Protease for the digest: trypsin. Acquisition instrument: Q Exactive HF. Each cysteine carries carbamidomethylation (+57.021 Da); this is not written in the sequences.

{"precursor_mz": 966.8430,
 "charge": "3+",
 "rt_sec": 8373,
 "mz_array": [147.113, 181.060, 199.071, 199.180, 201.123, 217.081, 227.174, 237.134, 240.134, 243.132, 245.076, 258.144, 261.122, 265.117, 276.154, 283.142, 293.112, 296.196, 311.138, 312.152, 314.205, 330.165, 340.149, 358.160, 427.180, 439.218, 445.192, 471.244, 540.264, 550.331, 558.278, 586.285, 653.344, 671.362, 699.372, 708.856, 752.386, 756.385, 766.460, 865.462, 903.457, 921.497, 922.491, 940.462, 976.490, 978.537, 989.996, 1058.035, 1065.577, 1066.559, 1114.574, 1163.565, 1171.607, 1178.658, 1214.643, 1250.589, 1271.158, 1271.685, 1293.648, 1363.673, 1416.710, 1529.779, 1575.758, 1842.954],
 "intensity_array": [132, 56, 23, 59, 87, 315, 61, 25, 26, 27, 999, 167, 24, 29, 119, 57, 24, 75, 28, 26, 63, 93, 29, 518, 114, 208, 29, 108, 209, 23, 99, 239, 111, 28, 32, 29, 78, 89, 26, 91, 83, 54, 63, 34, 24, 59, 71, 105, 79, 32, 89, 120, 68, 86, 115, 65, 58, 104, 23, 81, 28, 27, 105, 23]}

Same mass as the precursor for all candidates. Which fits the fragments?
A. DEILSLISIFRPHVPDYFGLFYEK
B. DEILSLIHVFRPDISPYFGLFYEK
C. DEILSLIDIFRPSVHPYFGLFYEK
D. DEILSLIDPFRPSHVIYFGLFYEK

Choose B, DEILSLIHVFRPDISPYFGLFYEK.

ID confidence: secure, 99%
Interpreted peaks:
147.113 y1
199.180 internal-IL-CO
201.123 internal-LS
217.081 a2
227.174 internal-IL
237.134 internal-HV
243.132 internal-EI
245.076 b2
258.144 y2-H2O
261.122 internal-PY
265.117 internal-YE-CO
276.154 y2
283.142 internal-YF-CO
293.112 internal-YE
296.196 internal-ILS-H2O
311.138 internal-YF
314.205 internal-ILS
330.165 a3
340.149 b3-H2O
358.160 b3
439.218 y3
471.244 b4
540.264 b5-H2O
558.278 b5
586.285 y4
653.344 b6-H2O
671.362 b6
699.372 y5
756.385 y6
903.457 y7
921.497 b8
1058.035 y17^2
1114.574 y18^2
1163.565 y9
1214.643 y20^2
1250.589 y10
1271.158 y21^2
1363.673 y11
1575.758 y13